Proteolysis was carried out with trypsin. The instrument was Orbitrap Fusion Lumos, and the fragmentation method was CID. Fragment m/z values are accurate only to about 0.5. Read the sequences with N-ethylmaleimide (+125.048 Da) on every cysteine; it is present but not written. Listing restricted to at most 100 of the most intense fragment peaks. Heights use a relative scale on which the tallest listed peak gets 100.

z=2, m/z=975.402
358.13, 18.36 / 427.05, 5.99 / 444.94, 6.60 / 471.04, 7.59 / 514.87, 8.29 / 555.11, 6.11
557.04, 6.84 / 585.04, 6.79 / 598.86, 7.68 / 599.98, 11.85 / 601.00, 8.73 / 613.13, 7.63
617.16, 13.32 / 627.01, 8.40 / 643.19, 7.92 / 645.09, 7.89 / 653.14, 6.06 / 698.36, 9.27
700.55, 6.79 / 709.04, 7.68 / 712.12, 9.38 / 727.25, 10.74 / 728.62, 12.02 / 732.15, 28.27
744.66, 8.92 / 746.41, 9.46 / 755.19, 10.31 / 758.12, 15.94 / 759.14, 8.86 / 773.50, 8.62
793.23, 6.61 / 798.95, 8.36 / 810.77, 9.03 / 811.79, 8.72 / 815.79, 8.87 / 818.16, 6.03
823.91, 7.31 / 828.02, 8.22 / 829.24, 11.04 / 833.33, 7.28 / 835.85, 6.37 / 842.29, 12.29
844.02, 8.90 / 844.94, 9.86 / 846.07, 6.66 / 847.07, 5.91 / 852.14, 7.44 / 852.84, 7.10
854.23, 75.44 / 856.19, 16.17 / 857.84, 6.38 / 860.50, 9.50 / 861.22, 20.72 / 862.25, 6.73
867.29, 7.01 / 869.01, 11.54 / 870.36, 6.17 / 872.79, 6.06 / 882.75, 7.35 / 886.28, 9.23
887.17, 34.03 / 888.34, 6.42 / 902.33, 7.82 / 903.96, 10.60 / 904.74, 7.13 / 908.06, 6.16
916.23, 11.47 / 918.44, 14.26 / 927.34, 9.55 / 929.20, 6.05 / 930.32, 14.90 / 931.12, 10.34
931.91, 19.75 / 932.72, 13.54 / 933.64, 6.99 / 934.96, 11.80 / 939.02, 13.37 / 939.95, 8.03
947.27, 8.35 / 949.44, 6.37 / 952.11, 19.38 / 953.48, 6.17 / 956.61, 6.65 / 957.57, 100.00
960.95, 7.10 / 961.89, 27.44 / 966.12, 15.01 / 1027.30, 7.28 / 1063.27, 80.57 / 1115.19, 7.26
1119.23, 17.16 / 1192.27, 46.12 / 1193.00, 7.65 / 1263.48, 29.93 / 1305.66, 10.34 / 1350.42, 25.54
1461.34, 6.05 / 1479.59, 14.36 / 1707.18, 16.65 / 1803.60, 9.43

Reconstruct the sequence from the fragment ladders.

The precursor is at m/z 975.402, its charge is 2+, and its neutral mass is 1948.789 Da.

The y series goes from the C-terminus, and its starting value is water plus a proton (19.018):
y(n) 617.16: +598.14 = a gap, not read here
y(n) 732.15: +114.99 = D
y(n) 861.22: +129.07 = E
y(n) 1063.27: +202.05 = a gap that may be A + M, or D + S, or T + T (this step gives no order)
y(n) 1192.27: +129.00 = E
y(n) 1263.48: +71.21 = A
y(n) 1350.42: +86.94 = S
y(n) 1479.59: +129.17 = E
Gap between the last y ion and the whole peptide (MH+): 470.21 = a gap, not read here

b ladder, read from the N-terminal end, beginning with a proton (1.007):
b(n) 471.04: +470.03 = a gap, not read here
b(n) 599.98: +128.94 = E
b(n) 758.12: +158.14 = a gap that may be A + S, or G + T (this step gives no order)
b(n) 887.17: +129.05 = E
b(n) 1803.60: +916.43 = a gap, not read here
Subtract the last b ion from the whole peptide (MH+, less water): 128.19 = K/Q

Given the precursor mass, the b ion at 1803.60 and the y ion at 617.16 break bonds that are 469.96 apart: a gap, not read here

These singly charged ions give only part of the sequence: {470.03}ESAE{202.05}ED{469.96}(K/Q).

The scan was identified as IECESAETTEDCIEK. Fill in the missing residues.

470.03 = IEC(+125.05) (calculated 470.184)
202.05 = TT (calculated 202.095)
469.96 = C(+125.05)IE (calculated 470.184)
The whole peptide comes to 1948.792 Da, against 1948.789 measured.

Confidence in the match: 99%
Peak assignments: y4 = 617.16; y5 = 732.15; y6 = 861.22; y8 = 1063.27; y9 = 1192.27; y10 = 1263.48; y11 = 1350.42; y12 = 1479.59; y13++ = 854.23; b3 = 471.04; b4 = 599.98; b6 = 758.12; b7 = 887.17; b14 = 1803.60; prec-H2O++ = 966.12; b6 isotope = 759.14; y6 isotope = 862.25; b7 isotope = 888.34